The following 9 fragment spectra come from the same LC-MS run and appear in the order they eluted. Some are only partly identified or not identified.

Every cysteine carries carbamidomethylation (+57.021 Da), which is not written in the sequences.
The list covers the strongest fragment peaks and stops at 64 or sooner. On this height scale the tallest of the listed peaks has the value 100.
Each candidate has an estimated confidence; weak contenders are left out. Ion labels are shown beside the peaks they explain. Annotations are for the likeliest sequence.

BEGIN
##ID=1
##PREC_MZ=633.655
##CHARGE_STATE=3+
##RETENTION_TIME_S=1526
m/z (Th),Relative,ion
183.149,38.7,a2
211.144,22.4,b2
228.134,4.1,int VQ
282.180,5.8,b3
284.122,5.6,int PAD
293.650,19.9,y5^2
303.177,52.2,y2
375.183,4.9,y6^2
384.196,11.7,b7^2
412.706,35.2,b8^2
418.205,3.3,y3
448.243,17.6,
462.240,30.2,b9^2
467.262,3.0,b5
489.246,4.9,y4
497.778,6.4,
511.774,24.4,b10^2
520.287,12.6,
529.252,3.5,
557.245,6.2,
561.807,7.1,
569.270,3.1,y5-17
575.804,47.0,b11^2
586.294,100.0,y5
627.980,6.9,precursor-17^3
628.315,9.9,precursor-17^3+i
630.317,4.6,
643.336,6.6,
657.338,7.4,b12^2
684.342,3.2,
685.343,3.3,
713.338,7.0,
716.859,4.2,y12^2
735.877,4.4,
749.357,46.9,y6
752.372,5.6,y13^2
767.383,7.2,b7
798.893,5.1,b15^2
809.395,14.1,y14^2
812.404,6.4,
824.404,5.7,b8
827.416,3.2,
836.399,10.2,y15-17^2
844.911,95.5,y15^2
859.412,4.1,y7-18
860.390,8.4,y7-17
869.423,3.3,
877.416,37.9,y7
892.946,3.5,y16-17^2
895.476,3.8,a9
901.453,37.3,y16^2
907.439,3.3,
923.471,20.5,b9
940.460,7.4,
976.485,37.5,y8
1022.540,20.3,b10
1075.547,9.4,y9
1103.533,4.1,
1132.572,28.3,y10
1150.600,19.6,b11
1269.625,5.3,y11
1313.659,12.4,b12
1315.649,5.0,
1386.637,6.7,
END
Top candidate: PLANAYHGVVQYPADQR
Match probability: 0.99
Formula: C85H127N25O25; Protein: Cell shape-determining protein MreC (mreC, A0A0D8FXX3); Organism: Ferrimicrobium acidiphilum; Precursor neutral mass: 1897.943 Da

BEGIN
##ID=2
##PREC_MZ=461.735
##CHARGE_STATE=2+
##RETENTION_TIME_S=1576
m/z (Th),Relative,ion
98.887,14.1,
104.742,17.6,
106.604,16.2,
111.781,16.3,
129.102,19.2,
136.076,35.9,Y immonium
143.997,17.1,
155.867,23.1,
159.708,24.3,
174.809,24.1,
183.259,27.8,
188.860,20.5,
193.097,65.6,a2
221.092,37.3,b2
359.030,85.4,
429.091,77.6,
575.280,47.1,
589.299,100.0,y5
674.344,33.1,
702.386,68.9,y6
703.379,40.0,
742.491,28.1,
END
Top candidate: GYLEAVDR
Match probability: 0.40
Lower-ranked matches: another sequence or form 0.60
Precursor neutral mass: 921.455 Da

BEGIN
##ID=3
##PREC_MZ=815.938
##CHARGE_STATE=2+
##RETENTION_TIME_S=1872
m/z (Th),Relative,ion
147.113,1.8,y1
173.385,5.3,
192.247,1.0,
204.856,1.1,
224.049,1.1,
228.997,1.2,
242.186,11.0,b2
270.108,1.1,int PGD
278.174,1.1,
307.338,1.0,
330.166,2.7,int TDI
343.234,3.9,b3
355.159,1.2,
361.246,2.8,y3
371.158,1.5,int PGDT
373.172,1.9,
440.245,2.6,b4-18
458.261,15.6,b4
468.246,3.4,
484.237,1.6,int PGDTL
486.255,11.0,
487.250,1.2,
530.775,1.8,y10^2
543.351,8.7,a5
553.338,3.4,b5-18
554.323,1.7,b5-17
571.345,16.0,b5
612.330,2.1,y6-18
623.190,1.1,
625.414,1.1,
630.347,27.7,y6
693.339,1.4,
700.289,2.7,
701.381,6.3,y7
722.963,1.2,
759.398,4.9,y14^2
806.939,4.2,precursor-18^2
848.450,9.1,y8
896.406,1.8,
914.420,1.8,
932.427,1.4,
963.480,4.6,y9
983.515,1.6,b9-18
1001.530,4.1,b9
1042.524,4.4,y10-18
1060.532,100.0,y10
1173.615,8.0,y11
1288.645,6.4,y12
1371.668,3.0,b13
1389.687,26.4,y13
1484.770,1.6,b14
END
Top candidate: LKTDIPDFAPGDTLK
Match probability: 0.99
Formula: C74H119N17O24; Protein: Large ribosomal subunit protein bL19 (rplS, A0A0D8FVM7); Organism: Ferrimicrobium acidiphilum; Precursor neutral mass: 1629.861 Da

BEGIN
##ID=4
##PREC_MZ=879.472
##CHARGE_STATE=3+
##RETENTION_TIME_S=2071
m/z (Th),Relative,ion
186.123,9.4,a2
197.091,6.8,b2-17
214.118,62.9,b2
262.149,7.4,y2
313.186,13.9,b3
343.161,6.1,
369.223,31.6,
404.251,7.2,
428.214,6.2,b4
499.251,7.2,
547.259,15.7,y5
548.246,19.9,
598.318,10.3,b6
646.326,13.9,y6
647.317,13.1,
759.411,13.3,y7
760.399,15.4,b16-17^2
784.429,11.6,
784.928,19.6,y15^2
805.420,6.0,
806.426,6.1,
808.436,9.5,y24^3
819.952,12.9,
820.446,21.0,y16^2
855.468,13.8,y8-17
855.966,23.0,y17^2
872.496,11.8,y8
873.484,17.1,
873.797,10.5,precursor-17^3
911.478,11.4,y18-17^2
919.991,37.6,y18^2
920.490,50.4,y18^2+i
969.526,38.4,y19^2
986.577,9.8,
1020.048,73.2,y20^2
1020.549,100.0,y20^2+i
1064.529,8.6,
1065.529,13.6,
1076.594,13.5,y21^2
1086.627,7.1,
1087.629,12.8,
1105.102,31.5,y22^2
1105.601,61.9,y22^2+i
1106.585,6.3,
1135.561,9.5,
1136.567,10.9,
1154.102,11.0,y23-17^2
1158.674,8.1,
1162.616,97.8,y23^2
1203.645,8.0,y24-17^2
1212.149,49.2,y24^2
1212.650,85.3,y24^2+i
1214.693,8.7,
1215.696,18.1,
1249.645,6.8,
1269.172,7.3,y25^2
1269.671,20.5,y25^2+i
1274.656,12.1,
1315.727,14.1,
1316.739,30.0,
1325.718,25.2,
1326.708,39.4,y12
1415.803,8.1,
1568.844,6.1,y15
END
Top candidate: VNVN[Deamidated]GLTVQAAGGKPEN[Deamidated]ILLVGNNSR
Match probability: 0.35
Lower-ranked matches: VNVN[Deamidated]GLTVQAAGGKPENILLVGNN[Deamidated]SR 0.30; VNVN[Deamidated]GLTVQAAGGKPENILLVGN[Deamidated]NSR 0.30
The doubt is over which residue is modified.
Protein: Putative transcriptional regulator YvhJ (yvhJ, A0A0D8FXJ1); Organism: Ferrimicrobium acidiphilum; Precursor neutral mass: 2635.394 Da

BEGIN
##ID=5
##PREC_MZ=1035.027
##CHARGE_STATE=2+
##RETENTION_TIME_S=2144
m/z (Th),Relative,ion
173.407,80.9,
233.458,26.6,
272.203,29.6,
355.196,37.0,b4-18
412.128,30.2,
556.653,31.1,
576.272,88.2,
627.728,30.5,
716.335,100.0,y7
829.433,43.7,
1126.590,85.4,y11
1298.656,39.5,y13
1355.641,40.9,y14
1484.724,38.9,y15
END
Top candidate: SVVSVLEGGDPTVIPNSEGGR
Match probability: 0.90
Formula: C87H145N25O33; Protein: Chaperone protein DnaK (dnaK, A0A0D8FY77); Organism: Ferrimicrobium acidiphilum; Precursor neutral mass: 2068.039 Da

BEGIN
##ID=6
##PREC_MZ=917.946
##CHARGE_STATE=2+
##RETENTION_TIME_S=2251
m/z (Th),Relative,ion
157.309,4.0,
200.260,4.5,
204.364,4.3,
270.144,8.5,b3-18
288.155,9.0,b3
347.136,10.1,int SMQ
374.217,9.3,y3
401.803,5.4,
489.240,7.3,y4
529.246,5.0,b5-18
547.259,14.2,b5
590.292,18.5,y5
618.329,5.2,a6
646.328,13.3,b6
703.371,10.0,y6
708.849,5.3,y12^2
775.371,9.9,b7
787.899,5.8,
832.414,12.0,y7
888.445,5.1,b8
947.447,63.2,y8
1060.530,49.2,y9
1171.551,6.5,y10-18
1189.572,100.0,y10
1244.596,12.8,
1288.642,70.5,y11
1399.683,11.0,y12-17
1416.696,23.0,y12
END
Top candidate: LSSMQVEIDELTN[Deamidated]AQR
Match probability: 0.90
Lower-ranked matches: LSSMQVEIDELTNAQ[Deamidated]R 0.10
The doubt is over which residue is modified.
Formula: C75H127N21O30S; Protein: Adenosylhomocysteinase (ahcY, A0A0D8FXT6); Organism: Ferrimicrobium acidiphilum; Precursor neutral mass: 1833.877 Da

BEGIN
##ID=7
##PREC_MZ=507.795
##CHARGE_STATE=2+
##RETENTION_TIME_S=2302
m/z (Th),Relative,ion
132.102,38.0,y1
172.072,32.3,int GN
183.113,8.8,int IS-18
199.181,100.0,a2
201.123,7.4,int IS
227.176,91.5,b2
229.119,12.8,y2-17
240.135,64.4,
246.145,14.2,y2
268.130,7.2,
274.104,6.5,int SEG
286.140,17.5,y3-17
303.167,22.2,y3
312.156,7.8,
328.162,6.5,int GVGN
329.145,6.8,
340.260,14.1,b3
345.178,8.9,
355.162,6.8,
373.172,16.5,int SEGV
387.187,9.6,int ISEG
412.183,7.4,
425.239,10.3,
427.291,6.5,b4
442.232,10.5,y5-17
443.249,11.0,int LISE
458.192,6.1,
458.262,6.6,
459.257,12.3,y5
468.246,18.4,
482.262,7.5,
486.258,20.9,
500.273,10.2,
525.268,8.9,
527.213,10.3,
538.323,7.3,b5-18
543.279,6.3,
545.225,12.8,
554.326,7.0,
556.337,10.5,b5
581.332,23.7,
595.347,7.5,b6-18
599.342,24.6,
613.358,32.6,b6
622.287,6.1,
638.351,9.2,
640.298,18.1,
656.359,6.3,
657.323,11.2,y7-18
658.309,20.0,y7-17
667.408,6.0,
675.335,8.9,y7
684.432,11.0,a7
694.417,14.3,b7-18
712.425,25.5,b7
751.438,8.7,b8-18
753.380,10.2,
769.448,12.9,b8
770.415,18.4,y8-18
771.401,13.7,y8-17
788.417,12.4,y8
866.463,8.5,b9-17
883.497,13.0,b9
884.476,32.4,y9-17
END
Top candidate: LLISEGVGNL
Match probability: 0.99
Formula: C45H79N11O15; Protein: NAD-dependent malic enzyme (FEAC_08740, A0A0D8FVY8); Organism: Ferrimicrobium acidiphilum; Precursor neutral mass: 1013.575 Da

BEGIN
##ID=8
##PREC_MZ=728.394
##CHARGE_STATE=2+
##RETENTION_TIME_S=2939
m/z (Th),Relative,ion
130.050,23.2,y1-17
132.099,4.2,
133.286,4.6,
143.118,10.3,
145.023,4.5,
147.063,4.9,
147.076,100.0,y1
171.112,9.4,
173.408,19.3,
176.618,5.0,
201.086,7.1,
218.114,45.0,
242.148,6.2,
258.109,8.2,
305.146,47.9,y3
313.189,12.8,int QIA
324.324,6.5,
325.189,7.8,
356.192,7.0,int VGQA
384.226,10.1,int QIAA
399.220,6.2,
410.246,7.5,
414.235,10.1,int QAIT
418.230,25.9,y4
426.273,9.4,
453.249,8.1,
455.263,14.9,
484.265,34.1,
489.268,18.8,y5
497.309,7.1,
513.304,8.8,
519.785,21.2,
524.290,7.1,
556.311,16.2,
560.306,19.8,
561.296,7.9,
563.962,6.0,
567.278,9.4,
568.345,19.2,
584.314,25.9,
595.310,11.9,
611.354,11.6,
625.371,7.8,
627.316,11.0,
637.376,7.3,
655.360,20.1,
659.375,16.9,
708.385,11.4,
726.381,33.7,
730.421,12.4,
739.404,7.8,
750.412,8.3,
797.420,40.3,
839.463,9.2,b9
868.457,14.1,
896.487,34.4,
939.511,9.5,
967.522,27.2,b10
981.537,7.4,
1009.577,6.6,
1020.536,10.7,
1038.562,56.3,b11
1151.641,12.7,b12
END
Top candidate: GQIAAELVGQAITGQ
Match probability: 0.85
Lower-ranked matches: another sequence or form 0.15
Formula: C62H106N18O22; Protein: Ribose import ATP-binding protein RbsA (rbsA, A0A0D8FQ77); Organism: Ferrimicrobium acidiphilum; Precursor neutral mass: 1454.773 Da

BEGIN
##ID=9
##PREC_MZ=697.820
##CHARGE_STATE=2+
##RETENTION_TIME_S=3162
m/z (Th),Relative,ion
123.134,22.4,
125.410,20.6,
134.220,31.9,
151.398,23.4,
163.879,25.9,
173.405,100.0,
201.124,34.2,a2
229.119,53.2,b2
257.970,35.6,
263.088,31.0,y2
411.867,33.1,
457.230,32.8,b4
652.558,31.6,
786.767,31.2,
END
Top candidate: DLIDVLSNFDDE
Match probability: 0.85
Lower-ranked matches: another sequence or form 0.15
Formula: C60H91N13O25; Protein: Elongation factor G (fusA2, A0A0D8FXL9); Organism: Ferrimicrobium acidiphilum; Precursor neutral mass: 1393.625 Da

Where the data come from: This one is from Ferrimicrobium acidiphilum DSM 19497. For digestion, trypsin was used. Acquired on Orbitrap Fusion with HCD.